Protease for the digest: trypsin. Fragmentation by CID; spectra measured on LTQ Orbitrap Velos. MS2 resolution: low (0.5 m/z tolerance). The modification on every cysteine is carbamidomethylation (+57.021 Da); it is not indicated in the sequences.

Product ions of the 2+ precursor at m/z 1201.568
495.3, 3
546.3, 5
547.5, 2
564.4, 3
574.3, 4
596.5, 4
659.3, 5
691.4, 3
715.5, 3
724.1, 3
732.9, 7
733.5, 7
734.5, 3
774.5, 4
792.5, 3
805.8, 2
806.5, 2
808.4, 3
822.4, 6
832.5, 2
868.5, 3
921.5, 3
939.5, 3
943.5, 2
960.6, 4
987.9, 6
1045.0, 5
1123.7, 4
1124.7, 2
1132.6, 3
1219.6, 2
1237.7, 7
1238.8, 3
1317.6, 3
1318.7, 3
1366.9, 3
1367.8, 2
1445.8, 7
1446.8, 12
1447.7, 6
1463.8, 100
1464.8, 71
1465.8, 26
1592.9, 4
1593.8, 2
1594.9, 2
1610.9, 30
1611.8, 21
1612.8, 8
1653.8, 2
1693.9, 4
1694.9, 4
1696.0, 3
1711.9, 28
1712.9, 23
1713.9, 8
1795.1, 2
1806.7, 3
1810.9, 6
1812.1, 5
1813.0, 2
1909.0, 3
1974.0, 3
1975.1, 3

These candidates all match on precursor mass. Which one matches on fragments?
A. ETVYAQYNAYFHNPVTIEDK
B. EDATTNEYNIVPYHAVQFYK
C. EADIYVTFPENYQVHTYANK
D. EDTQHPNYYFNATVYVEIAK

Answer: C (EADIYVTFPENYQVHTYANK).

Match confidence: very high, 99%
Assigned peaks: y4 = 495.3, a5 = 564.4, b5-H2O = 574.3, y5 = 596.5, b6 = 691.4, y6-H2O = 715.5, y6 = 733.5, y6 iso1 = 734.5, b7-H2O = 774.5, b7 = 792.5, y7 = 832.5, b8-H2O = 921.5, b8 = 939.5, y8-NH3 = 943.5, y8 = 960.6, y9 = 1123.7, y9 iso1 = 1124.7, y10-H2O = 1219.6, y10 = 1237.7, y10 iso1 = 1238.8, y11 = 1366.9, y11 iso1 = 1367.8, y12-H2O = 1445.8, y12-NH3 = 1446.8, y12-NH3 iso1 = 1447.7, y12 = 1463.8, y12 iso1 = 1464.8, y13-H2O = 1592.9, y13 = 1610.9, y13 iso1 = 1611.8, y14-H2O = 1693.9, y14 = 1711.9, y14 iso1 = 1712.9, y15 = 1810.9, y15 iso1 = 1812.1, y16 = 1974.0, y16 iso1 = 1975.1